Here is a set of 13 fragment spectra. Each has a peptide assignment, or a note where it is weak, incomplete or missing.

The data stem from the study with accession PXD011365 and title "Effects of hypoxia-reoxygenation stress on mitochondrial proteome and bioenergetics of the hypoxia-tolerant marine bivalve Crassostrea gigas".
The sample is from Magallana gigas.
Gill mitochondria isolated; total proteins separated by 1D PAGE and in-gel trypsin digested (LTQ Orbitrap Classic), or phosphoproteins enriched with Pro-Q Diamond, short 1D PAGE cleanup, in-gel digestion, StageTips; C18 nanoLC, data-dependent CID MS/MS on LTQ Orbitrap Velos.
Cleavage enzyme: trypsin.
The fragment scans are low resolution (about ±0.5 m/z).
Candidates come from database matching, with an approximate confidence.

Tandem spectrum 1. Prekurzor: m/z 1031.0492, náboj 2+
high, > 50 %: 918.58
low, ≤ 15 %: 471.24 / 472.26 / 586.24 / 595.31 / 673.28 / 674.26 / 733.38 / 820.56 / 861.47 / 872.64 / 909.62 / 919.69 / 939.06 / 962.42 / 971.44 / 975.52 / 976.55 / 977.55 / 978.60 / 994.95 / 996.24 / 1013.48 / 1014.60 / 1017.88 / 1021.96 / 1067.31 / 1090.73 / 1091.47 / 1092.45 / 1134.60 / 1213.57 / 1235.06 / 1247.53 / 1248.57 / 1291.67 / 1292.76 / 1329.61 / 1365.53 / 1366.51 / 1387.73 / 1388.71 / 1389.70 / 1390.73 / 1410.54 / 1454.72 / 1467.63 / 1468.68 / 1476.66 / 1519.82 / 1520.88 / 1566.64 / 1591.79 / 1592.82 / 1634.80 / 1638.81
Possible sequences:
1. IANQDMPSNLQ[Deamidated]LQALYIK - tentative
2. IANQDMPSNLQLQ[Deamidated]ALYIK - doubtful
Peak assignments (best match):
| m/z | ion |
|---|---|
| 673.28 | b(6) |
| 674.26 | b(6) iso1 |
| 939.06 | y(16)²⁺ |
| 971.44 | b(9) |
| 1388.71 | y(12) |
| 1389.70 | y(12) iso1 |

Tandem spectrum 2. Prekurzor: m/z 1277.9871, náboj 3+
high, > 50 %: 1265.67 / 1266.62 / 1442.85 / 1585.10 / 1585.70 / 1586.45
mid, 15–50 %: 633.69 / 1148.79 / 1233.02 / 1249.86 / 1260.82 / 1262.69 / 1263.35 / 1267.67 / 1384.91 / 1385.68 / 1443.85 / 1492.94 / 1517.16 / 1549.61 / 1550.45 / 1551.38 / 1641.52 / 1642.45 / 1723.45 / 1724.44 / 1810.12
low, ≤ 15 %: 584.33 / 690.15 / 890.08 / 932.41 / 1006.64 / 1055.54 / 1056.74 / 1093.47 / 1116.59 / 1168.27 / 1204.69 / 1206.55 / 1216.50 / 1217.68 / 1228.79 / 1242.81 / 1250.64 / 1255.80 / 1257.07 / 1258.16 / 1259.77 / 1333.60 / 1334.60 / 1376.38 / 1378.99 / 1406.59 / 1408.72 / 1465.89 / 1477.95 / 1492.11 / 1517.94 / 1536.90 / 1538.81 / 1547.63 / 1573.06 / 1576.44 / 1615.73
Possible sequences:
1. SQGNYIADVDGNVMLDIFTQ[Deamidated]IASIPIGYNHPNLLK - tentative
2. SQGNYIADVDGNVMLDIFTQIASIPIGYNHPNLLK isolated at M+1 - doubtful
3. SQGNYIADVDGN[Deamidated]VMLDIFTQIASIPIGYNHPNLLK - doubtful
Peak assignments (best match):
| m/z | ion |
|---|---|
| 584.33 | y(5) |
| 690.15 | y(12)²⁺ |
| 890.08 | y(16)²⁺ |
| 1055.54 | y(9) |
| 1056.74 | y(9) iso1 |
| 1148.79 | b(21)²⁺ |
| 1206.55 | y(33)³⁺ or a(12) |
| 1216.50 | b(12)-H2O |
| 1217.68 | b(12)-H2O iso1 |
| 1265.67 | y(11) |
| 1266.62 | y(11) iso1 |
| 1333.60 | b(13) |
| 1334.60 | b(13) iso1 |
| 1376.38 | y(25)-H2O²⁺ |
| 1378.99 | y(12) |
| 1384.91 | y(25)²⁺ |
| 1408.72 | b(27)-H2O²⁺ |
| 1442.85 | y(26)²⁺ |
| 1465.89 | y(13) |
| 1536.90 | y(14) |
| 1549.61 | y(28)²⁺ |
| 1576.44 | y(29)-H2O²⁺ |
| 1585.10 | y(29)²⁺ |
| 1615.73 | b(30)-H2O²⁺ |
| 1723.45 | y(31)²⁺ |

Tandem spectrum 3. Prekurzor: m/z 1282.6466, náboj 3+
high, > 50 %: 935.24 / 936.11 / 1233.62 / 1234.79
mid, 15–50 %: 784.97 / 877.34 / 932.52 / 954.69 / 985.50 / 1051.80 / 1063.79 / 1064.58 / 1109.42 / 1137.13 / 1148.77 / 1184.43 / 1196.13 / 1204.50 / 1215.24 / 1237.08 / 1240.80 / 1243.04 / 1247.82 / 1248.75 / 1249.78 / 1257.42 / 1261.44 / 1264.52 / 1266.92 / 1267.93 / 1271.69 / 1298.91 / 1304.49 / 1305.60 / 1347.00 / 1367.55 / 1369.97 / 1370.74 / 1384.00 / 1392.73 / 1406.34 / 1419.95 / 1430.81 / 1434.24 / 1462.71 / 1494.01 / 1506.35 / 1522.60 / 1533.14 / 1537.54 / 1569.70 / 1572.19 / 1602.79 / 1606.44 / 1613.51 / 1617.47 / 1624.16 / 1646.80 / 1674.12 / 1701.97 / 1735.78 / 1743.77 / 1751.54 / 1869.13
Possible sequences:
1. LPDGSVSHEFPVTFN[Deamidated]AANPYVQGIAGILDAYQNAIR - tentative
2. LPDGSVSHEFPVTFNAAN[Deamidated]PYVQGIAGILDAYQNAIR - doubtful
3. LPDGSVSHEFPVTFNAANPYVQGIAGILDAYQNAIR isolated at M+1 - doubtful
Deamidation and a 13C precursor both add about 1 Da.
Peak assignments (best match):
| m/z | ion |
|---|---|
| 932.52 | y(8)-H2O |
| 1215.24 | b(23)²⁺ |
| 1233.62 | y(11) |
| 1234.79 | y(11) iso1 |
| 1240.80 | y(23)²⁺ |
| 1271.69 | b(24)²⁺ |
| 1304.49 | y(12) |
| 1305.60 | y(12) iso1 |
| 1462.71 | y(27)²⁺ |
| 1506.35 | b(29)²⁺ |
| 1602.79 | y(15) |
| 1701.97 | y(16) |

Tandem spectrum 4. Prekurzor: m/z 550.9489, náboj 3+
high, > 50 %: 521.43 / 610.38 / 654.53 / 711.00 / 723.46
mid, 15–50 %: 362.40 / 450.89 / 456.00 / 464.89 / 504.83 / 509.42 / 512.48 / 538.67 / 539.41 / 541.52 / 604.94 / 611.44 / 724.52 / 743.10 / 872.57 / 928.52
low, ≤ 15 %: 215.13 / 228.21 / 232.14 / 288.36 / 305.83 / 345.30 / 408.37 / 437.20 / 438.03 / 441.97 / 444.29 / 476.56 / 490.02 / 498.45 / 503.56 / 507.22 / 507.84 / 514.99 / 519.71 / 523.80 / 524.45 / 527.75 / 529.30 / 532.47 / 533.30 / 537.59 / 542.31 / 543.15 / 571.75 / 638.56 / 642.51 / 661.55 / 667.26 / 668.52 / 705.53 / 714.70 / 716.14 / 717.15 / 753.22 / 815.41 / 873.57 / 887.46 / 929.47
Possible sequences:
1. GKLDGN[Deamidated]NDLITFSQK - leaning
2. GKLDGNN[Deamidated]DLITFSQK - doubtful
The doubt is over which residue is modified.
Peak assignments (best match):
| m/z | ion |
|---|---|
| 305.83 | y(5)²⁺ |
| 345.30 | y(3)-NH3 |
| 362.40 | y(3) or y(6)²⁺ |
| 408.37 | b(8)²⁺ |
| 456.00 | b(9)-H2O²⁺ |
| 464.89 | b(9)²⁺ |
| 476.56 | y(8)²⁺ |
| 509.42 | y(4) |
| 512.48 | b(10)-H2O²⁺ |
| 521.43 | b(10)²⁺ |
| 533.30 | y(9)²⁺ |
| 571.75 | b(11)²⁺ |
| 610.38 | y(5) |
| 611.44 | y(5) iso1 |
| 705.53 | y(6)-H2O |
| 723.46 | y(6) |
| 724.52 | y(6) iso1 |
| 753.22 | b(14)²⁺ |
| 815.41 | b(8) |
| 928.52 | b(9) |
| 929.47 | b(9) iso1 |

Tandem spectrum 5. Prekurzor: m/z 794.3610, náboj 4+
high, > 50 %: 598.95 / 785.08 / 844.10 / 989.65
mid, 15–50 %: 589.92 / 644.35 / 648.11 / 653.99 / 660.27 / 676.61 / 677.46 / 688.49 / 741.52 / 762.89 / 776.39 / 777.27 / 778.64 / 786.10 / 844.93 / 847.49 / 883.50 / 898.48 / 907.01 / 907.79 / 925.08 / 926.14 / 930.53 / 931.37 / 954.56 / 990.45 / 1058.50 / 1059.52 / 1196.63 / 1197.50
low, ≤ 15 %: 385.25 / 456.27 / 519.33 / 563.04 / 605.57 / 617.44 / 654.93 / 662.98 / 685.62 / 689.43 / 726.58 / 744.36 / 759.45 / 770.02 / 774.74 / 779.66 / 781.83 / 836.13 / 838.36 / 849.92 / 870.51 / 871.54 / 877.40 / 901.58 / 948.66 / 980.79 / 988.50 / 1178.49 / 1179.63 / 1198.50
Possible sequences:
1. QRDEDPQKQTGGSQMYQPTQEDVAAATGH isolated at M+1 - fairly confident
Peak assignments:
| m/z | ion |
|---|---|
| 385.25 | y(4) |
| 456.27 | y(5) |
| 598.95 | y(12)²⁺ |
| 644.35 | b(5) |
| 660.27 | b(17)³⁺ |
| 741.52 | y(8) or b(6) |
| 744.36 | y(14)²⁺ |
| 778.64 | b(14)²⁺ |
| 844.10 | b(15)²⁺ |
| 870.51 | y(9) |
| 883.50 | b(23)³⁺ |
| 989.65 | b(17)²⁺ |
| 1179.63 | y(12)-NH3 |
| 1196.63 | y(12) |
| 1197.50 | y(12) iso1 |

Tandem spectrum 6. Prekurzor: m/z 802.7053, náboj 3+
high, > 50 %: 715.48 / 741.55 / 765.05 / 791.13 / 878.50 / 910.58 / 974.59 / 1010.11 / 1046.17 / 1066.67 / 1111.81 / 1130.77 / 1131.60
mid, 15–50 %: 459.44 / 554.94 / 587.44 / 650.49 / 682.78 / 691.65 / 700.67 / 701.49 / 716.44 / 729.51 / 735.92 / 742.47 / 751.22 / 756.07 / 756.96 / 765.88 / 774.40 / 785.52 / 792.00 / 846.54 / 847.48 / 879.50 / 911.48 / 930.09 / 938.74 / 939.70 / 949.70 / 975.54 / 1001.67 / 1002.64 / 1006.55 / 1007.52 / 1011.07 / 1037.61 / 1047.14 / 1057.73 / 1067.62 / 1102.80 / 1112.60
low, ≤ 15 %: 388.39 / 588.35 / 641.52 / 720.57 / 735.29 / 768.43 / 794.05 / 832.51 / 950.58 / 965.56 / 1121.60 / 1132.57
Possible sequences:
1. ALMSQQN[Deamidated]GHSDETGAYQQALQK - fairly confident
2. ALMSQQ[Deamidated]NGHSDETGAYQQALQK - doubtful
The doubt is over which residue is modified.
Error: +1.0 ppm
Peak assignments (best match):
| m/z | ion |
|---|---|
| 388.39 | y(3) |
| 459.44 | y(4) |
| 587.44 | y(5) |
| 588.35 | y(5) iso1 |
| 650.49 | b(12)²⁺ |
| 715.48 | y(6) |
| 716.44 | y(6) iso1 |
| 729.51 | b(14)²⁺ |
| 741.55 | y(20)³⁺ |
| 765.05 | b(15)²⁺ |
| 774.40 | b(7) |
| 846.54 | b(16)²⁺ |
| 878.50 | y(7) |
| 879.50 | y(7) iso1 |
| 910.58 | b(17)²⁺ |
| 938.74 | y(17)²⁺ |
| 949.70 | y(8) |
| 965.56 | b(18)-H2O²⁺ |
| 974.59 | b(18)²⁺ |
| 1002.64 | y(18)²⁺ |
| 1006.55 | y(9) |
| 1007.52 | y(9) iso1 |
| 1010.11 | b(19)²⁺ |
| 1046.17 | y(19)²⁺ |
| 1066.67 | b(20)²⁺ |
| 1111.81 | y(20)²⁺ |
| 1121.60 | b(21)-H2O²⁺ |
| 1130.77 | b(21)²⁺ |

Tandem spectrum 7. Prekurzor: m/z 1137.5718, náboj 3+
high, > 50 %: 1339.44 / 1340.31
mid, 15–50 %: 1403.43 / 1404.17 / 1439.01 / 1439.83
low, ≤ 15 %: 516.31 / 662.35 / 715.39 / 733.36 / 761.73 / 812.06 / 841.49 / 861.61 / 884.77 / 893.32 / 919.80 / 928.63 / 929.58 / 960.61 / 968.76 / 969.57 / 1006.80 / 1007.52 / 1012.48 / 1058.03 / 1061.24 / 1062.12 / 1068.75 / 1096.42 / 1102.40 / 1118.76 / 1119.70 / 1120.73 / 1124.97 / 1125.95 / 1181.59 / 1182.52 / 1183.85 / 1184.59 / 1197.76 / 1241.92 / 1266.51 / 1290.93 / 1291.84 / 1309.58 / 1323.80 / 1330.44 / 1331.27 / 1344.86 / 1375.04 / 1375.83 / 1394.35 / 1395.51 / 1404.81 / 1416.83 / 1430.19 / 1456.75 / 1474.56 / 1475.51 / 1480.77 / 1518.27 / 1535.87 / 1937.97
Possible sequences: not identified

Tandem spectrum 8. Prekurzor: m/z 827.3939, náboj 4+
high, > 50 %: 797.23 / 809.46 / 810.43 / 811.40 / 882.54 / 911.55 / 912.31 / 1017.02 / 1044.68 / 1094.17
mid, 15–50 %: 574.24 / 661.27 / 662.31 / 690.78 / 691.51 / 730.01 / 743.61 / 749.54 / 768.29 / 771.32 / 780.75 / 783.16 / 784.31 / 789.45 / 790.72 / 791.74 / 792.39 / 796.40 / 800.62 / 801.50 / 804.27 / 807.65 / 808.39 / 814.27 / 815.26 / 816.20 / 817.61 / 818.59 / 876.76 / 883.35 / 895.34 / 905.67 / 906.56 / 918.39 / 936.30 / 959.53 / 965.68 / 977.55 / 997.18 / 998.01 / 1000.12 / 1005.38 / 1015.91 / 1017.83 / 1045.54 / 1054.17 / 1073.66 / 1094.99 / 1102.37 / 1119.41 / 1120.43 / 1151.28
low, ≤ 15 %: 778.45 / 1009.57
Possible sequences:
1. TSLPVTKEEPTKDTSAEDSAVNSEQSPTDNK isolated at M+1 - fairly confident
Peak assignments:
| m/z | ion |
|---|---|
| 574.24 | y(5) |
| 661.27 | y(6) |
| 662.31 | y(6) iso1 |
| 730.01 | b(21)³⁺ |
| 771.32 | y(7)-H2O |
| 789.45 | y(7) |
| 918.39 | y(8) |
| 965.68 | b(18)²⁺ |
| 1005.38 | y(9) |
| 1044.68 | b(20)²⁺ |
| 1094.17 | b(21)²⁺ |
| 1119.41 | y(10) |
| 1120.43 | y(10) iso1 |
| 1151.28 | b(22)²⁺ |

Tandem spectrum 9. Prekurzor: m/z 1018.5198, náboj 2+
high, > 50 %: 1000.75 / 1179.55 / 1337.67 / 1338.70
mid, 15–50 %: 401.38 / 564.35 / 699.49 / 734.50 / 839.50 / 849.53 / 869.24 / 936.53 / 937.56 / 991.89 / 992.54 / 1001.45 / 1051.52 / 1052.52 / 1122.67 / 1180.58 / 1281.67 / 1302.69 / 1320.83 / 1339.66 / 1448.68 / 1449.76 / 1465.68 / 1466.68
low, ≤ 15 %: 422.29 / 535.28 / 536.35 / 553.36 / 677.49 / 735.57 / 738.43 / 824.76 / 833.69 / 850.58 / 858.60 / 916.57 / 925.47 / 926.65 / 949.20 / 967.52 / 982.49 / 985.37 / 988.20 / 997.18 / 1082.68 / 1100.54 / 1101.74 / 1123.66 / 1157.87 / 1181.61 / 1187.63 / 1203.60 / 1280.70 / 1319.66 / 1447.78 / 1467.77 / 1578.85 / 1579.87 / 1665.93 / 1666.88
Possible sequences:
1. EGLASLQGTGADSN[Deamidated]GLYLIR - confident
Error: +1.4 ppm
Peak assignments:
| m/z | ion |
|---|---|
| 401.38 | y(3) |
| 553.36 | b(6)-H2O |
| 564.35 | y(4) |
| 677.49 | y(5) |
| 699.49 | b(7) |
| 734.50 | y(6) |
| 735.57 | y(6) iso1 |
| 738.43 | b(8)-H2O |
| 833.69 | y(16)²⁺ |
| 839.50 | b(9)-H2O |
| 849.53 | y(7) |
| 850.58 | y(7) iso1 |
| 869.24 | y(17)²⁺ |
| 925.47 | y(18)²⁺ |
| 936.53 | y(8) |
| 937.56 | y(8) iso1 |
| 967.52 | b(11)-H2O |
| 985.37 | b(11) |
| 1051.52 | y(9) |
| 1052.52 | y(9) iso1 |
| 1100.54 | b(12) |
| 1101.74 | b(12) iso1 |
| 1122.67 | y(10) |
| 1123.66 | y(10) iso1 |
| 1179.55 | y(11) |
| 1180.58 | y(11) iso1 |
| 1187.63 | b(13) |
| 1280.70 | y(12) |
| 1302.69 | b(14) |
| 1319.66 | y(13)-H2O |
| 1337.67 | y(13) |
| 1338.70 | y(13) iso1 |
| 1448.68 | y(14)-NH3 |
| 1449.76 | y(14)-NH3 iso1 |
| 1465.68 | y(14) |
| 1466.68 | y(14) iso1 |
| 1578.85 | y(15) |
| 1579.87 | y(15) iso1 |
| 1665.93 | y(16) |
| 1666.88 | y(16) iso1 |

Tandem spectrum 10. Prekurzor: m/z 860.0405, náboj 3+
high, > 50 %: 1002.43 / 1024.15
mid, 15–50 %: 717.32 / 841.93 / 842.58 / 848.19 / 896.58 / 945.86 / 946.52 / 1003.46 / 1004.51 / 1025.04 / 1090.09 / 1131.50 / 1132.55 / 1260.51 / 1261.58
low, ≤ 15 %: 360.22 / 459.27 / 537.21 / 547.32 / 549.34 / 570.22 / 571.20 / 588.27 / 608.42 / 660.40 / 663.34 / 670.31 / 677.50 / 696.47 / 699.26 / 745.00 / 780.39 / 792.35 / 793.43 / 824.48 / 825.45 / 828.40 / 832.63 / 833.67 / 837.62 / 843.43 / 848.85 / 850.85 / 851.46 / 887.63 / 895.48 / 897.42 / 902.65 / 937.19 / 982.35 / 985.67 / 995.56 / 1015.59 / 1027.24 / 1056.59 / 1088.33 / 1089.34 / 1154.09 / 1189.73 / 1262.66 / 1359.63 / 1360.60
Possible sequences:
1. EAAEMGVVNHSVEQN[Deamidated]SDGDAAYQR - doubtful
2. EAAEMGVVN[Deamidated]HSVEQNSDGDAAYQR - doubtful
3. EAAEMGVVNHSVEQ[Deamidated]NSDGDAAYQR - doubtful
The doubt is over which residue is modified.
Peak assignments (best match):
| m/z | ion |
|---|---|
| 537.21 | y(4) |
| 549.34 | y(10)²⁺ |
| 608.42 | y(5) |
| 670.31 | b(7)-H2O |
| 780.39 | y(7) |
| 842.58 | b(16)²⁺ |
| 895.48 | y(8) |
| 896.58 | y(16)²⁺ |
| 945.86 | y(17)²⁺ |
| 982.35 | y(9) |
| 995.56 | y(18)²⁺ |
| 1024.15 | y(19)²⁺ |
| 1089.34 | y(20)²⁺ |
| 1154.09 | y(21)²⁺ |
| 1189.73 | y(22)²⁺ |

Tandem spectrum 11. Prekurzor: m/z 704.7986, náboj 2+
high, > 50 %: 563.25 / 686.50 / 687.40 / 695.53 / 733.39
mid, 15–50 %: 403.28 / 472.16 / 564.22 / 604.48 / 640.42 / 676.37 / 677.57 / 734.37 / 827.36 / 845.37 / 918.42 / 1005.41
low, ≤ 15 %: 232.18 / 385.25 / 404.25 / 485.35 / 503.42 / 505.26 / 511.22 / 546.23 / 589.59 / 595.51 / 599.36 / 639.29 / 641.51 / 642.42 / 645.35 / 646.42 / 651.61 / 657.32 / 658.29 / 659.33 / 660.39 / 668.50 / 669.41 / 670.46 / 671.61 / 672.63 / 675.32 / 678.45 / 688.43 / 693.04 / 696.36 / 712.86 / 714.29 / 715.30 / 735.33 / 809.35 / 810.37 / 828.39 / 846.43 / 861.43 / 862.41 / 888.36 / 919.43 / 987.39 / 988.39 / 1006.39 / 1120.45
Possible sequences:
1. EASDSGQGLC[Carbamidomethyl]GNGR isolated at M+1 - confident
Peak assignments:
| m/z | ion |
|---|---|
| 232.18 | y(2) |
| 403.28 | y(4) |
| 404.25 | y(4) iso1 |
| 472.16 | b(5)-H2O |
| 546.23 | y(5)-NH3 |
| 563.25 | y(5) |
| 564.22 | y(5) iso1 |
| 604.48 | y(12)²⁺ |
| 657.32 | b(7)-H2O |
| 675.32 | b(7) |
| 676.37 | y(6) |
| 695.53 | parent-H2O²⁺ |
| 714.29 | b(8)-H2O |
| 733.39 | y(7) |
| 734.37 | y(7) iso1 |
| 827.36 | b(9)-H2O |
| 845.37 | b(9) |
| 846.43 | b(9) iso1 |
| 861.43 | y(8) |
| 862.41 | y(8) iso1 |
| 918.42 | y(9) |
| 919.43 | y(9) iso1 |
| 987.39 | b(10)-H2O |
| 1005.41 | b(10) or y(10) |
| 1120.45 | y(11) |

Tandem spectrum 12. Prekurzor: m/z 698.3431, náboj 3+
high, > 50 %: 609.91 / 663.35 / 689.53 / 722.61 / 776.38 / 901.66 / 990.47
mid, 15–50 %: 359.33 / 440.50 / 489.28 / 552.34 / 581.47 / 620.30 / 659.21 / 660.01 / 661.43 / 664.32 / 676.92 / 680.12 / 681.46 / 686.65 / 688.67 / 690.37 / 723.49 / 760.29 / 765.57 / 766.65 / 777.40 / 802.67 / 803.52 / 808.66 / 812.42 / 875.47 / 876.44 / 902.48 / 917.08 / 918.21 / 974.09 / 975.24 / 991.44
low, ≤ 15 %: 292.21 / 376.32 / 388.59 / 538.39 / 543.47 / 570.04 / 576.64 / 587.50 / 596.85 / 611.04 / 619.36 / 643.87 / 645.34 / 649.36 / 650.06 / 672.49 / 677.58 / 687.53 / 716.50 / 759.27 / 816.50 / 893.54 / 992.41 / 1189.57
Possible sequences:
1. YKPTEEQQVDVLC[Propionamide]IDNK - fairly confident
Error: -3.4 ppm
Peak assignments:
| m/z | ion |
|---|---|
| 292.21 | b(2) |
| 376.32 | y(3) |
| 489.28 | y(4) |
| 543.47 | b(9)-H2O²⁺ |
| 552.34 | b(9)²⁺ |
| 619.36 | b(5) |
| 645.34 | y(5)-H2O |
| 659.21 | b(11)²⁺ |
| 663.35 | y(5) |
| 664.32 | y(5) iso1 |
| 776.38 | y(6) |
| 777.40 | y(6) iso1 |
| 875.47 | y(7) |
| 876.44 | b(7) |
| 901.66 | y(15)²⁺ |
| 917.08 | b(15)²⁺ |
| 974.09 | b(16)²⁺ |
| 990.47 | y(8) |
| 991.44 | y(8) iso1 |

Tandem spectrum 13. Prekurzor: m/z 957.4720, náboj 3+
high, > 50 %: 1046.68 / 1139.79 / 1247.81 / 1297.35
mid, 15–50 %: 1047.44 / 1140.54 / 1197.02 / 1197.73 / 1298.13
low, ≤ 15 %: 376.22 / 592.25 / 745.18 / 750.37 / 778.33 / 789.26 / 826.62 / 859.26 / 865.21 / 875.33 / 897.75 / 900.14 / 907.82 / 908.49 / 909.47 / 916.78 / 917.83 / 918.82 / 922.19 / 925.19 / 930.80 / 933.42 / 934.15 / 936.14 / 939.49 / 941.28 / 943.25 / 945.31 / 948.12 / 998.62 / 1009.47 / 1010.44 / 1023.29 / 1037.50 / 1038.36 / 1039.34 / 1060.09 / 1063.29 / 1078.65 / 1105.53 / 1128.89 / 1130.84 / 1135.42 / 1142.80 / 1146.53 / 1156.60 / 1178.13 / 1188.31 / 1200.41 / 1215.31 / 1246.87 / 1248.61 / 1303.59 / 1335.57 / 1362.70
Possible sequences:
1. FEVTDWPVEDYGKFFTGDSYIILK isolated at M+1 - confident
Peak assignments:
| m/z | ion |
|---|---|
| 376.22 | b(3) |
| 592.25 | b(5) |
| 745.18 | y(13)²⁺ |
| 778.33 | b(6) |
| 865.21 | y(22)³⁺ |
| 875.33 | b(7) |
| 908.49 | y(8) |
| 909.47 | y(8) iso1 |
| 930.80 | b(15)²⁺ |
| 939.49 | y(16)-H2O²⁺ |
| 1009.47 | y(9) |
| 1010.44 | y(9) iso1 |
| 1046.68 | y(18)²⁺ |
| 1139.79 | y(19)²⁺ |
| 1156.60 | y(10) |
| 1197.02 | y(20)²⁺ |
| 1247.81 | y(21)²⁺ |
| 1297.35 | y(22)²⁺ |
| 1303.59 | y(11) |